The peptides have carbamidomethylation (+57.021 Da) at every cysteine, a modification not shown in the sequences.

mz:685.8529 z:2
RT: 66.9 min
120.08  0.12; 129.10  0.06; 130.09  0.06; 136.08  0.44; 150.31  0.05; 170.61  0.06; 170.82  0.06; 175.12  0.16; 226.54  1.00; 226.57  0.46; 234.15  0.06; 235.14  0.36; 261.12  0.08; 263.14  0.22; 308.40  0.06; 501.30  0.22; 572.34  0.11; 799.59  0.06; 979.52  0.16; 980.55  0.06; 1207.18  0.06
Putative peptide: YVEPYFAPLGSK [0.90]
Modifications: none
Monoisotopic mass: 1369.6918 Da
Intensity explained: 46%
Bond coverage: 5 of 11
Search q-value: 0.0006
Assigned peaks: 136.08 immonium Y, 235.14 a2, 263.14 b2, 501.30 y5, 979.52 y9, 120.08 immonium F, 572.34 y6, 129.10 y1-H2O, 234.15 y2, 130.09 y1-NH3

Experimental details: The sample was taken from Fomitopsis pinicola. Protein cleavage by trypsin. These spectra were measured on Orbitrap Exploris 480.